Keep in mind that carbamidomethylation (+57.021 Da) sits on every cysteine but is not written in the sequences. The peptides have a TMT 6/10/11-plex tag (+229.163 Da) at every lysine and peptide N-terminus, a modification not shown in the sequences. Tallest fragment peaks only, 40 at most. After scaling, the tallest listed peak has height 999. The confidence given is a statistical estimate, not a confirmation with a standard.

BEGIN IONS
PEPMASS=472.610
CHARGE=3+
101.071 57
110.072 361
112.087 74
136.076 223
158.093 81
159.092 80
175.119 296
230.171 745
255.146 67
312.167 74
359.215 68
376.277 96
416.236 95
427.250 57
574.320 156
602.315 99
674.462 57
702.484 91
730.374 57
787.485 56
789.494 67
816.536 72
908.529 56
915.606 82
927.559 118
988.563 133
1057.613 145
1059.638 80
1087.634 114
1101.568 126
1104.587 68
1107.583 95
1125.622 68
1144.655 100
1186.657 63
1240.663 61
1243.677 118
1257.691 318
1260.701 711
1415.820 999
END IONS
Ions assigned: y1 175.119 | y7 1057.613 | b1 359.215 | b2 416.236 | b3 602.315 | b4 730.374 | b5 1087.634 | b6 1144.655 | y1-17 158.093 | y2-17 255.146 | y3-17 312.167 | a3 574.320 | a5 1059.638 | parent 1415.820 | imm Q 101.071 | imm R-17 112.087 | imm W 159.092 | intact tag 230.171
Best hit: EGWQKGPR
Assignment confidence: 99%
Other possibilities: none found
PTMs: only the fixed ones; Chemical formula: C58[13C]8H104N16[15N]2O16; Theoretical neutral mass: 1414.8087 Da; Protein match: DAZ-associated protein 1 (DAZAP1, Q96EP5); Protein positions: 99-106; Measured neutral mass: 1414.808 Da; Order not shown by the fragments: none

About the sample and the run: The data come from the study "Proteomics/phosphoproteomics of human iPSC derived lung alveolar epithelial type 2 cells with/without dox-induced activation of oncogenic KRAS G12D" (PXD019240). Organism(s): Homo sapiens. Sample details: strain: iPSC line with NKX2-1 GFP and SFTPC tdTomato reporters; material: iPSC-derived alveolar epithelial type 2 cells; genotype: doxycycline-inducible KRAS G12D in AAVS1; extract: whole proteome; tmt mix: doxycycline vs vehicle. Digestion protease: trypsin. Mass spectrometer used: Q Exactive HF-X. Multiply charged fragments may be listed at their singly charged m/z, since the data were charge-deconvoluted.